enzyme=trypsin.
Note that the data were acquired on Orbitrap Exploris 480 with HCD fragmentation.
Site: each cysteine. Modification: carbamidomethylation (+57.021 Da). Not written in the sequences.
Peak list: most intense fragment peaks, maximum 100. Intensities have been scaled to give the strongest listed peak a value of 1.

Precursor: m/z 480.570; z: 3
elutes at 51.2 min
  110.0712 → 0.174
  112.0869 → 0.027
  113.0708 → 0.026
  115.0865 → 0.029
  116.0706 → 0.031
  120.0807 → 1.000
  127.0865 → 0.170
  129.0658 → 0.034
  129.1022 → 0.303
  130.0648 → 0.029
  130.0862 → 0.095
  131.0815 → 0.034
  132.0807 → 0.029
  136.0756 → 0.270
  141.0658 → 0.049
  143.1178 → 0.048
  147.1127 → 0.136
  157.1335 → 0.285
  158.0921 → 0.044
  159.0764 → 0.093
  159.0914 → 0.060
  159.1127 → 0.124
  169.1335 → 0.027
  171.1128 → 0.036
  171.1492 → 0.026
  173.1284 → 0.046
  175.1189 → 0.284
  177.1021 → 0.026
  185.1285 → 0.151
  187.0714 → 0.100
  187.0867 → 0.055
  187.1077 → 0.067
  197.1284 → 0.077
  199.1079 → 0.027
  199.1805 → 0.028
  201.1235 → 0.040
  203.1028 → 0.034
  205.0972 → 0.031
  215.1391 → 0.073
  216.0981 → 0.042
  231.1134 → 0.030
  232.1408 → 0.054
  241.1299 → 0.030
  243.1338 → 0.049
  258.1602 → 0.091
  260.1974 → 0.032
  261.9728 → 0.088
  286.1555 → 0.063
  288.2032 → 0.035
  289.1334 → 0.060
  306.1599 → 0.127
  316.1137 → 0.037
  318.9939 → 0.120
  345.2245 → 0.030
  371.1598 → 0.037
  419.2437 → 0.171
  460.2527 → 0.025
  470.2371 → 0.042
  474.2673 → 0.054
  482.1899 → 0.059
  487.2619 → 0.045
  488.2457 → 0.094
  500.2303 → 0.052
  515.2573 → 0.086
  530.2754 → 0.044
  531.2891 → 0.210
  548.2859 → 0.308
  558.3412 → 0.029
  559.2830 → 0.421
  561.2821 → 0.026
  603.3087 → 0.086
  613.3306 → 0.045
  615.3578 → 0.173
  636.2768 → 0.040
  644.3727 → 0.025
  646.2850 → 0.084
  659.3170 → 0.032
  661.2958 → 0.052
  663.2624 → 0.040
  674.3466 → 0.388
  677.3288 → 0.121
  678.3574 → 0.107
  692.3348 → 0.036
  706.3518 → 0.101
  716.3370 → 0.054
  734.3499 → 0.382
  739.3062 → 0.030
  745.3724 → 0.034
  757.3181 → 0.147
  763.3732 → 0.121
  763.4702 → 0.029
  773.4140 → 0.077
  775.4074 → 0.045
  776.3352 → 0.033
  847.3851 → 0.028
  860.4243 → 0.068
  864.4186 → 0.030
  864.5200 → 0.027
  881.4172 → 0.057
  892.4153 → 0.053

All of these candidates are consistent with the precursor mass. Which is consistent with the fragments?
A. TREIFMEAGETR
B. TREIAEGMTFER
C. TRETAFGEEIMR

(C)
b and y ions matched to peaks: 2 for A, 2 for B and 12 for C.

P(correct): 0.99
Matched peaks: 112.0869 -> Imm-R-17, 120.0807 -> Imm-F, 158.0921 -> y1-17, 175.1189 -> y1, 241.1299 -> b2-17, 289.1334 -> y2-17, 306.1599 -> y2, 316.1137 -> GEE internal, 419.2437 -> y3, 460.2527 -> a4, 470.2371 -> b4-18, 488.2457 -> b4, 530.2754 -> y4-18, 531.2891 -> a5, 548.2859 -> y4, 559.2830 -> b5, 659.3170 -> y5-18, 677.3288 -> y5, 678.3574 -> a6, 706.3518 -> b6, 716.3370 -> y6-18, 734.3499 -> y6, 763.3732 -> b7, 864.4186 -> a8, 881.4172 -> y7, 892.4153 -> b8